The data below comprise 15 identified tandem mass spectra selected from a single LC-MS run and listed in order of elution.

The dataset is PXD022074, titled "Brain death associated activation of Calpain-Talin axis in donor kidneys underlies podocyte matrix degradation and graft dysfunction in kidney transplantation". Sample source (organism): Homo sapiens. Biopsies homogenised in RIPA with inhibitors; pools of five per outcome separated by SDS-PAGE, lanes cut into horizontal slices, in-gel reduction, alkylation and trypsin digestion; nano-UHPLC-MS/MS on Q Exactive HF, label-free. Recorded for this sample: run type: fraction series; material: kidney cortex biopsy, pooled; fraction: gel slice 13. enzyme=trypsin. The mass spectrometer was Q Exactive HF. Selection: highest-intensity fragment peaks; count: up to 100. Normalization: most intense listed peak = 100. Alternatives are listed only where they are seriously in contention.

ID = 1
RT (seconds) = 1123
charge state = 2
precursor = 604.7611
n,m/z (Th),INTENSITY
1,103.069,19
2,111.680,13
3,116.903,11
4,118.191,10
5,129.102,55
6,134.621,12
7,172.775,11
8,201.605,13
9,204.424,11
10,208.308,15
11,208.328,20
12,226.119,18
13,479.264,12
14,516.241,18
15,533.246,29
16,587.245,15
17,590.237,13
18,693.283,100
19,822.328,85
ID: SGNKEC(cam)PTC(cam)R
Estimated probability: 0.90
Precursor mass error: +0.2 ppm | Cleavages seen: 3 of 9
Ion assignments:
516.24,b5
533.25,y4
693.28,y5
822.33,y6

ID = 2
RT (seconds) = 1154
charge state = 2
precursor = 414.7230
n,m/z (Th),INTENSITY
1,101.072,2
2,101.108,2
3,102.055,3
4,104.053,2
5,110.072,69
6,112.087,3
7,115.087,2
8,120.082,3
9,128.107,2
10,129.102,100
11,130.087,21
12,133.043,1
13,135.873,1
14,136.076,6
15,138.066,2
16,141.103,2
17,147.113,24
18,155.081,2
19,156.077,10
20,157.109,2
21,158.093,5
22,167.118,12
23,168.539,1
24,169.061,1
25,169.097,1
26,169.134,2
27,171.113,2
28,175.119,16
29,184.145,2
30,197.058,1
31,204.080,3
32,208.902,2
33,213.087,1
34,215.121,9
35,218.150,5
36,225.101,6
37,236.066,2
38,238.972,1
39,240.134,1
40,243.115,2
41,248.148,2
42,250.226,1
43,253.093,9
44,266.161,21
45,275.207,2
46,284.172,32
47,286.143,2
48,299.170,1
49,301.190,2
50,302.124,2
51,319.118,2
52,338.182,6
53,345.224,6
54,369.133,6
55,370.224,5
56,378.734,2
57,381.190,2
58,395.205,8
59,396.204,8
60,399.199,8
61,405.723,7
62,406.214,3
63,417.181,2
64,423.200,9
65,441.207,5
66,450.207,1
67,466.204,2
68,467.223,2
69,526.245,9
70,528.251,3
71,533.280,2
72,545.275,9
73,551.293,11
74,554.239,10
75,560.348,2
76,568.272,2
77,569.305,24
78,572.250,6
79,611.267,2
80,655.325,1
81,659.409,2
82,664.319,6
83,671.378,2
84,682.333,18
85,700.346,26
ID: KMGIDHK
Estimated probability: 0.99
Precursor mass error: -1.1 ppm | Cleavages seen: 5 of 6 | Protein's organism: Homo sapiens
Ion assignments:
101.11,a1
104.05,imm M
110.07,imm H
129.10,y1-18
130.09,y1-17
147.11,y1
171.11,internal GI
243.12,b2-17
253.09,internal DH
266.16,y2-18
284.17,y2
381.19,y3-18
399.20,y3
406.21,precursor-17^2
417.18,internal MGID
423.20,internal GIDH
528.25,b5-17
545.28,b5
551.29,y5-18
569.31,y5
664.32,b6-18
682.33,b6
700.35,y6

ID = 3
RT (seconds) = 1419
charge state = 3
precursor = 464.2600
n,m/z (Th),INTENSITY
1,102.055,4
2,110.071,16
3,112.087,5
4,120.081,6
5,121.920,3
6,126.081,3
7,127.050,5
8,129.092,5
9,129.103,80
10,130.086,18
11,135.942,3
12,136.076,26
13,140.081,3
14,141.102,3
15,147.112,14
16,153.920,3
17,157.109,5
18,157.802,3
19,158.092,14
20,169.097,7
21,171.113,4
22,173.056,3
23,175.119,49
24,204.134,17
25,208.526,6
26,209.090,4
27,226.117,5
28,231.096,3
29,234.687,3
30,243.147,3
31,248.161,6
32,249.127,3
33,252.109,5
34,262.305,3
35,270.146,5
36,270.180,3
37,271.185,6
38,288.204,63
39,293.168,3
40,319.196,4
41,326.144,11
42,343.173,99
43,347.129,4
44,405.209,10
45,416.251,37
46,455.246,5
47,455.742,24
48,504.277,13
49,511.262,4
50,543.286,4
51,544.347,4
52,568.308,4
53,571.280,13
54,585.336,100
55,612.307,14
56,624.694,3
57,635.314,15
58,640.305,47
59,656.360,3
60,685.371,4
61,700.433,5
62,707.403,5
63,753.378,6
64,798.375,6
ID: GDNKGVIYKPATK
Estimated probability: 0.99
Precursor mass error: -2.5 ppm | Cleavages seen: 8 of 12 | Protein's organism: Homo sapiens
Ion assignments:
129.10,y1-18
130.09,y1-17
136.08,imm Y
147.11,y1
173.06,b2
248.16,y2
319.20,y3
416.25,y4
543.29,a6
544.35,y5
571.28,b6
707.40,y6

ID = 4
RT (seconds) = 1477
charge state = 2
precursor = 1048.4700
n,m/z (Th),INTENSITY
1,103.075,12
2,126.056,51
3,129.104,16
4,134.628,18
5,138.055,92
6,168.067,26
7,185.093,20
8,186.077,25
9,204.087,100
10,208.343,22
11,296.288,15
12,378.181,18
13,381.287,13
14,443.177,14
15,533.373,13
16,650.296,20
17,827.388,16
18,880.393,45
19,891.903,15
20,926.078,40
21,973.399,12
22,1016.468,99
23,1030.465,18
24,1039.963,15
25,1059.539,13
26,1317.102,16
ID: SPEEKQEM(ox)LQTEGSQC(cam)AK
Estimated probability: 0.90
Precursor mass error: +2.7 ppm | Cleavages seen: 6 of 17 | Protein's organism: Homo sapiens
Ion assignments:
129.10,y1-18
185.09,b2
378.18,y3
443.18,b4
650.30,y6
827.39,y14^2
880.39,y8
891.90,y15^2
1016.47,precursor-64^2
1039.96,precursor-17^2

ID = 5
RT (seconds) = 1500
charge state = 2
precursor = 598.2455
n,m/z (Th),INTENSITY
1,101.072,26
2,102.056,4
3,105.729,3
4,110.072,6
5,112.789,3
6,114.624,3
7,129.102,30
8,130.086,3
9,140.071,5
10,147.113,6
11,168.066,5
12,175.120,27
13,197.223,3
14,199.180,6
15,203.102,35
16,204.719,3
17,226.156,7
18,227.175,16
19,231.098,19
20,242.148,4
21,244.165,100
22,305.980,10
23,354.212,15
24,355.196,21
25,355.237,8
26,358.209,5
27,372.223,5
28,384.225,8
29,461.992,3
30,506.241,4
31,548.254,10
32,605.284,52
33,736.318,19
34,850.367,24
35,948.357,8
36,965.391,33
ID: TEDNMGGC(cam)GVR
Estimated probability: 0.99
Precursor mass error: +0.6 ppm | Cleavages seen: 6 of 10 | Protein's organism: Homo sapiens
Ion assignments:
102.06,imm E
175.12,y1
203.10,a2
231.10,b2
548.25,y5
605.28,y6
736.32,y7
850.37,y8
948.36,y9-17
965.39,y9

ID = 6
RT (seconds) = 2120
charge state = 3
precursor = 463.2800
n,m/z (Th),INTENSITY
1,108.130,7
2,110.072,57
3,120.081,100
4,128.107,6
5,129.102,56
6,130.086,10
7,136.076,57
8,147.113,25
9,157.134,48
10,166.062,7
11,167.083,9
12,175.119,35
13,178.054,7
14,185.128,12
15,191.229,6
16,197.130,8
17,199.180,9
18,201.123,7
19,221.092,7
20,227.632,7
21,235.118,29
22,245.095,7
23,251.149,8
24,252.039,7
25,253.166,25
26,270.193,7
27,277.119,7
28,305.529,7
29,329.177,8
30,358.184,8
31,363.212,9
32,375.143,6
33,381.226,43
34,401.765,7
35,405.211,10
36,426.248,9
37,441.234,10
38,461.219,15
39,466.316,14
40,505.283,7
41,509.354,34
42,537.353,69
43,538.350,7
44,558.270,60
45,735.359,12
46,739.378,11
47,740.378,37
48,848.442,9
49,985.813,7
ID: LRPVAPM(ox)LIPHK
Estimated probability: 0.90
Precursor mass error: +0.9 ppm | Cleavages seen: 5 of 11 | Protein's organism: Homo sapiens
Ion assignments:
110.07,imm H
129.10,y1-18
130.09,y1-17
147.11,y1
175.12,b3-18^2
253.17,b2-17
270.19,b2
358.18,internal PM(ox)L
363.21,y3-18
381.23,y3
426.25,y7^2
466.32,b4
509.35,a5
537.35,b5

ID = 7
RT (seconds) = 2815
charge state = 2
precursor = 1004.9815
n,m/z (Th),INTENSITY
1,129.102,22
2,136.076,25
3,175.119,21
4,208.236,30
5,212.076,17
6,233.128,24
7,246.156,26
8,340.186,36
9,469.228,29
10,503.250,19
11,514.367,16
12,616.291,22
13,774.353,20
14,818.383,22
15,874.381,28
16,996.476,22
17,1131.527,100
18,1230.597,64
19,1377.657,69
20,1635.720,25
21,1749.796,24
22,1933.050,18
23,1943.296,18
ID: YPLEEFVKENQQEEAR
Estimated probability: 0.90
Precursor mass error: -2.7 ppm | Cleavages seen: 7 of 15 | Protein's organism: Homo sapiens
Ion assignments:
136.08,imm Y
175.12,y1
233.13,a2
246.16,y2
340.19,internal PLE
469.23,internal PLEE
503.25,b4
616.29,b10-18^2
818.38,y13^2
996.48,precursor-17^2
1131.53,y9
1230.60,y10
1377.66,b11

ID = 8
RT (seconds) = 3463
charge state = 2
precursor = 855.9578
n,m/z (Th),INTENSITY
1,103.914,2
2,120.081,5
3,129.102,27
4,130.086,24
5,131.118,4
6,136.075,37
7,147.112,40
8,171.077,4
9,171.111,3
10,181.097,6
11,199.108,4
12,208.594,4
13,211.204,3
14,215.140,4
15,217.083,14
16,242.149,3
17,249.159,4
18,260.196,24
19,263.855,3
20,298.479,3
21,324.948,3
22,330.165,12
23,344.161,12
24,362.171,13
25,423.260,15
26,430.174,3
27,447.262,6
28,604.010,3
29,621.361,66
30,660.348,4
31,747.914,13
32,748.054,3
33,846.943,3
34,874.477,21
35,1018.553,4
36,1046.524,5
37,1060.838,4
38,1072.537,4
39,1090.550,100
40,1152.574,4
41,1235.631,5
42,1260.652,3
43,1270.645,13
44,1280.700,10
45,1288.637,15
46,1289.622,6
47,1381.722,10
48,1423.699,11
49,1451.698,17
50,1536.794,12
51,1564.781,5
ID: TDLTGAFRLDPTYLK
Estimated probability: 0.99
Precursor mass error: +1.3 ppm | Cleavages seen: 7 of 14 | Protein's organism: Homo sapiens
Ion assignments:
120.08,imm F
129.10,y1-18
130.09,y1-17
136.08,imm Y
147.11,y1
171.11,internal PT-28
181.10,internal PT-18
199.11,internal PT
215.14,internal LT
217.08,b2
260.20,y2
330.17,b3
344.16,internal PTY-18
362.17,internal PTY
423.26,y3
621.36,y5
747.91,y13^2
846.94,precursor-18^2
1072.54,b10-18
1090.55,b10
1260.65,a12
1270.65,b12-18
1280.70,y11
1288.64,b12
1381.72,y12
1451.70,b13
1536.79,a14
1564.78,b14

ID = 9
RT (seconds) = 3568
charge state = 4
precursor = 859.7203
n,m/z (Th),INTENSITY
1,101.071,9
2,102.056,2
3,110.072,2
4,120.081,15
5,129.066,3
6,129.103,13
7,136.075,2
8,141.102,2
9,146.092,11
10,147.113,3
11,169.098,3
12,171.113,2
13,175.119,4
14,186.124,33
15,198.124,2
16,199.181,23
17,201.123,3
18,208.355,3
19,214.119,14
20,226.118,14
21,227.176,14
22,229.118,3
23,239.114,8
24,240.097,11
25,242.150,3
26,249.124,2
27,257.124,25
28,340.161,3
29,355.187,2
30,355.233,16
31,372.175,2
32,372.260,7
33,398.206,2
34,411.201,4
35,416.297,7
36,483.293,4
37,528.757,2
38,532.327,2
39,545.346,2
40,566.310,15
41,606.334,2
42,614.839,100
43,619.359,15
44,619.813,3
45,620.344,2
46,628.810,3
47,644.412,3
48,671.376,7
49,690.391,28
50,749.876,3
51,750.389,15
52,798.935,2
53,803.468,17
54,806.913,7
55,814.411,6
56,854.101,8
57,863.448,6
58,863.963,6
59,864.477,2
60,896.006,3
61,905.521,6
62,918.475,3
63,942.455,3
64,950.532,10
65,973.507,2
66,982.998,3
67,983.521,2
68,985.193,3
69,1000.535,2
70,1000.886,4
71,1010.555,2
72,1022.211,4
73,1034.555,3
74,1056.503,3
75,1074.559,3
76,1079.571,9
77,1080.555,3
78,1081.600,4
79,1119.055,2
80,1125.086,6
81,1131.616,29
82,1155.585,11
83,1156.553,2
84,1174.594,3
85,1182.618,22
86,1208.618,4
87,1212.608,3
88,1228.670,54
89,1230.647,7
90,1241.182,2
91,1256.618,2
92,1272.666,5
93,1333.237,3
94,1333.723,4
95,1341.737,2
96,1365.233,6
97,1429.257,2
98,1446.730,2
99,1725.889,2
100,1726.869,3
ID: LIQQPQNASM(ox)FVNRPALGILPPENFVEKLR
Estimated probability: 0.90
Precursor mass error: +0.7 ppm | Cleavages seen: 12 of 29 | Protein's organism: Homo sapiens
Ion assignments:
101.07,imm Q
102.06,imm E
120.08,imm F
141.10,internal PA-28
169.10,internal PA
171.11,internal LG
175.12,y1
186.12,internal VN-28
198.12,internal QP-28
199.18,a2
201.12,internal VE-28
214.12,internal VN
226.12,internal QP
227.18,b2
229.12,internal VE
242.15,internal IQ
257.12,internal QQ
340.16,internal PQN
355.23,b3
411.20,internal PQNA
416.30,y3
483.29,b4
545.35,y4
566.31,y9^2
614.84,y10^2
644.41,y5
671.38,y11^2
690.39,b6-18
905.52,y7
983.00,b18-17^2
985.19,y26^3
1034.56,y8
1131.62,y9
1228.67,y10
1256.62,b11-18
1341.74,y11

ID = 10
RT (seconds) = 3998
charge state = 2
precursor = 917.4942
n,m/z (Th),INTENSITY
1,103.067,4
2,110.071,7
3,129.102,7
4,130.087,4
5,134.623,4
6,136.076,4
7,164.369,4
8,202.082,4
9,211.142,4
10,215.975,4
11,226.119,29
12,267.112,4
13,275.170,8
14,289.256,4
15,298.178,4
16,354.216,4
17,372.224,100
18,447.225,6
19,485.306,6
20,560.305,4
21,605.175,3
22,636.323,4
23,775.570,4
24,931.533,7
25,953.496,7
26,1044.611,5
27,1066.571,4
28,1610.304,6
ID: AALSGGTTMIIDFAIPQK
Estimated probability: 0.90
Precursor mass error: +1.8 ppm | Cleavages seen: 5 of 17 | Protein's organism: Homo sapiens
Ion assignments:
129.10,y1-18
130.09,y1-17
202.08,internal SGG
211.14,internal IP
226.12,internal PQ
275.17,y2
354.22,y3-18
372.22,y3
447.23,internal TTMI
485.31,y4
931.53,y8
1044.61,y9

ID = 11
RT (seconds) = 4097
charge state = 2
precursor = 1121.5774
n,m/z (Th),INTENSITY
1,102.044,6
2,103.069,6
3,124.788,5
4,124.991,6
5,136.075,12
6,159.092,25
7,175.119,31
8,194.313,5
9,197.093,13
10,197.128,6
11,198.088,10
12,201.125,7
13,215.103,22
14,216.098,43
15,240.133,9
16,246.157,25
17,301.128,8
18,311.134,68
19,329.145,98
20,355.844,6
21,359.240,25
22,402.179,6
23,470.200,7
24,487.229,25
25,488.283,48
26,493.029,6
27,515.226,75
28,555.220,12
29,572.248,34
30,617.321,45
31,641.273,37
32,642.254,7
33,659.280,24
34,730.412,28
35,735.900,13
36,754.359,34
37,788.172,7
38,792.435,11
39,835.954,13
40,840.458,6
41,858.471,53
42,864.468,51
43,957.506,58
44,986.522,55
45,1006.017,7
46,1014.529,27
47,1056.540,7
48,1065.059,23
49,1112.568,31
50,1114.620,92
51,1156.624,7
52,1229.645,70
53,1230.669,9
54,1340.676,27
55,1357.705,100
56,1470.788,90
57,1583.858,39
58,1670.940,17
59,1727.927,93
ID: (ac)-ATNWGSLLQDKQQLEELAR
Estimated probability: 0.99
Precursor mass error: +0.6 ppm | Cleavages seen: 18 of 18 | Protein's organism: Homo sapiens
Ion assignments:
159.09,imm W
175.12,y1
197.09,b2-18
198.09,internal TN-18
201.13,internal SL
215.10,b2
216.10,internal TN
246.16,y2
301.13,internal NW
311.13,b3-18
329.15,b3
359.24,y3
402.18,internal TNW
487.23,a4
488.28,y4
515.23,b4
555.22,b5-17
572.25,b5
617.32,y5
641.27,b6-18
642.25,b6-17
659.28,b6
730.41,y6
735.90,y12^2
754.36,b7-18
792.44,y13^2
835.95,y14^2
840.46,y7-18
858.47,y7
864.47,y15^2
957.51,y16^2
986.52,y8
1006.02,y17-17^2
1014.53,y17^2
1056.54,y18-17^2
1065.06,y18^2
1112.57,precursor-18^2
1114.62,y9
1229.65,y10
1340.68,y11-17
1357.71,y11
1470.79,y12
1583.86,y13
1727.93,y15

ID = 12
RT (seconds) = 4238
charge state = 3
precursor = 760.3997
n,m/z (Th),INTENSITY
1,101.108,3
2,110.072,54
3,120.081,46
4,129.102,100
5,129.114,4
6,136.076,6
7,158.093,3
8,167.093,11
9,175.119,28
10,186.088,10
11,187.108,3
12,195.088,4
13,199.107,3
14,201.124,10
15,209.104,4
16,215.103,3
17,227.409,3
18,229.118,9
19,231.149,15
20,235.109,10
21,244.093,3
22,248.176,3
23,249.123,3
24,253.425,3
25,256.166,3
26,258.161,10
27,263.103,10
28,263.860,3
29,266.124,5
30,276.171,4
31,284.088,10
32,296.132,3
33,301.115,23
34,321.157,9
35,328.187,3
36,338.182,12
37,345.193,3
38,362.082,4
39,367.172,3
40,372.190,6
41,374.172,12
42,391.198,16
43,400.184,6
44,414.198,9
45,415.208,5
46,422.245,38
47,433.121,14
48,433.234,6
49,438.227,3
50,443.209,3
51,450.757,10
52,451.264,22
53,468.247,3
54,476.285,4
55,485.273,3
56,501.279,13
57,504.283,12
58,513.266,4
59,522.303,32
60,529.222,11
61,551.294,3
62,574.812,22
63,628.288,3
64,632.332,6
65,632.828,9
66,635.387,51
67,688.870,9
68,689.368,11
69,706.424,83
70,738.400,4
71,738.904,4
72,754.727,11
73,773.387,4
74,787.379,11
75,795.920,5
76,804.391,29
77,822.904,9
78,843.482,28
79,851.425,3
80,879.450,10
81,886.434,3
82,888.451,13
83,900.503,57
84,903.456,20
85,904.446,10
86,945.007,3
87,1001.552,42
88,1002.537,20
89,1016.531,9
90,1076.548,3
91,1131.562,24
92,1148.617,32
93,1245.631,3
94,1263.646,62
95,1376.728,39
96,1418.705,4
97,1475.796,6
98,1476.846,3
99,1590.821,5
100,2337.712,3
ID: KFDLGQDVIDFTGHALALYR
Estimated probability: 0.99
Precursor mass error: +1.2 ppm | Cleavages seen: 17 of 19
Ion assignments:
101.11,a1
110.07,imm H
120.08,imm F
129.11,imm R
136.08,imm Y
158.09,y1-17
167.09,internal GH-28
175.12,y1
186.09,internal GQ
187.11,internal DV-28
195.09,internal GH
201.12,internal DL-28
209.10,internal HA
215.10,internal DV
229.12,internal DL
235.11,internal FD-28
244.09,internal QD
248.18,a2
249.12,internal FT
256.17,internal ALA
258.16,b2-18
263.10,internal FD
266.12,internal GHA
276.17,b2
301.12,internal GQD
321.16,y2-17
328.19,internal DVI
338.18,y2
367.17,internal TGHA
374.17,b3-17
391.20,b3
400.18,internal GQDV
414.20,internal DLGQ
422.25,y7^2
450.76,y8^2
451.26,y3
476.29,a4
501.28,y9^2
504.28,b4
522.30,y4
574.81,y10^2
632.33,y11^2
635.39,y5
688.87,y12^2
689.37,b6
706.42,y6
738.40,y13^2
738.90,y13^2 isotope
754.73,precursor-17^3
787.38,b14^2
795.92,y14^2
804.39,b7
822.90,b15^2
843.48,y7
851.43,y15-17^2
879.45,b16^2
886.43,b8-17
888.45,y16^2
900.50,y8
903.46,b8
945.01,y17^2
1001.55,y9
1016.53,b9
1131.56,b10
1148.62,y10
1245.63,y11-18
1263.65,y11
1376.73,y12
1418.71,b13-18
1475.80,y13
1590.82,y14

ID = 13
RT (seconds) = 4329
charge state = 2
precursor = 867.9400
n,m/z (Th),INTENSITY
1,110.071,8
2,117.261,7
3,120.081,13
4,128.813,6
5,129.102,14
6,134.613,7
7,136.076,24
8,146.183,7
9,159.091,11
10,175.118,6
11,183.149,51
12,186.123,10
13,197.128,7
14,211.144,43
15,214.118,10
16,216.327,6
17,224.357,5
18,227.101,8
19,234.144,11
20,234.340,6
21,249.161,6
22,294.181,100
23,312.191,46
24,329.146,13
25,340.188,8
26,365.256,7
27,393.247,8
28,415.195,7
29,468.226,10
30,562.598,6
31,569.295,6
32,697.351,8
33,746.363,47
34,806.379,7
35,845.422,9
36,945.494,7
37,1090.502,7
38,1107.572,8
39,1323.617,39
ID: NVDWIYVVPWGVC(cam)K
Estimated probability: 0.90
Precursor mass error: +3.2 ppm | Cleavages seen: 5 of 13 | Protein's organism: Homo sapiens
Ion assignments:
129.10,y1-18
136.08,imm Y
159.09,imm W
186.12,a2
214.12,b2
329.15,b3
415.20,internal DWI
746.36,y6
845.42,y7
1107.57,y9

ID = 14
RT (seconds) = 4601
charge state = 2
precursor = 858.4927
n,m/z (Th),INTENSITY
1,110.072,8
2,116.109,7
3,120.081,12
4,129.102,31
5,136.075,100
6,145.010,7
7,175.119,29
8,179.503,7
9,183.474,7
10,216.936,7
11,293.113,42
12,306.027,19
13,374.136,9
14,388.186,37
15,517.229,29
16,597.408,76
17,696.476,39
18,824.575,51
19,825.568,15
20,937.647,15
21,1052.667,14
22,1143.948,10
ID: (pyro)-QLYEFDIKVPLLVR
Estimated probability: 0.99
Precursor mass error: +2.9 ppm | Cleavages seen: 7 of 13 | Protein's organism: Homo sapiens
Ion assignments:
120.08,imm F
136.08,imm Y
175.12,y1
293.11,internal YE
388.19,b3
517.23,b4
597.41,y5
696.48,y6
824.58,y7
937.65,y8

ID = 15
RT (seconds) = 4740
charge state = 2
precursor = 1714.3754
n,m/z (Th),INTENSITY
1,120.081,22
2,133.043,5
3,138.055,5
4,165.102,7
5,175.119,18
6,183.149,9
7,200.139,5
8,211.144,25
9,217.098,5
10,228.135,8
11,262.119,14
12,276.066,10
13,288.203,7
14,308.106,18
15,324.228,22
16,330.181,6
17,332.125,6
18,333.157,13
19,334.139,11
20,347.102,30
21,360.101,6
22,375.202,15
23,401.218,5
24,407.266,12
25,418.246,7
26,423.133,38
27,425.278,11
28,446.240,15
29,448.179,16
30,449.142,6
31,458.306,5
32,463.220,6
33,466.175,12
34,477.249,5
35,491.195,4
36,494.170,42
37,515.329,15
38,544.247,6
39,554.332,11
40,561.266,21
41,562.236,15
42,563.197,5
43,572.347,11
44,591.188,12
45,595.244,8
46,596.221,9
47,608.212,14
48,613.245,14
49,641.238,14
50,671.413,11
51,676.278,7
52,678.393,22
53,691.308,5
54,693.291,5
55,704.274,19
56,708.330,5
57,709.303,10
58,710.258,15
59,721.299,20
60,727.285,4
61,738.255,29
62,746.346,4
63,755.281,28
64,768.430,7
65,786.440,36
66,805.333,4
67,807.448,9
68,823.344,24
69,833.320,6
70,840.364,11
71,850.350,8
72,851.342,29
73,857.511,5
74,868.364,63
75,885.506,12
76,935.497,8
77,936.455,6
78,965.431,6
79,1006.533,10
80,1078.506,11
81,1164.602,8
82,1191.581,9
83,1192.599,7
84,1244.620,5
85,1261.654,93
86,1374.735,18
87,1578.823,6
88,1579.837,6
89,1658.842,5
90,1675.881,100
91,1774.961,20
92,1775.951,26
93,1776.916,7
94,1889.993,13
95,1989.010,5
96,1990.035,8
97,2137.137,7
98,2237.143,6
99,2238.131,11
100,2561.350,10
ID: FC(cam)DAFNIPLITFVDVPGFLPGTAQEYGGIIR
Estimated probability: 0.99
Precursor mass error: +1.2 ppm | Cleavages seen: 22 of 30 | Protein's organism: Homo sapiens
Ion assignments:
120.08,imm F
133.04,imm C(cam)
175.12,y1
183.15,internal IP-28
200.14,internal NI-28
211.14,internal IP
228.14,internal NI
262.12,internal FN
276.07,internal C(cam)D
288.20,y2
308.11,b2
324.23,internal IPL
333.16,internal AFN
334.14,internal DAF
347.10,internal C(cam)DA
375.20,internal FNI
401.22,internal VPGF
423.13,b3
425.28,internal PLIT
446.24,internal AFNI
448.18,internal DAFN
458.31,y4
463.22,internal TFVD
466.18,a4
494.17,b4
515.33,y5
572.35,internal PLITF
613.25,a5
641.24,b5
671.41,internal PLITFV
678.39,y6
727.29,a6
738.26,b6-17
755.28,b6
850.35,b7-18
851.34,b7-17
868.36,b7
935.50,y8
1006.53,y9
1078.51,b9
1164.60,y11
1191.58,b10
1244.62,y12-17
1261.65,y12
1374.74,y13
1578.82,y15
1579.84,y15 isotope
1658.84,y16-17
1675.88,y16
1774.96,y17
1775.95,y17 isotope
1889.99,y18
2237.14,y21
2238.13,y21 isotope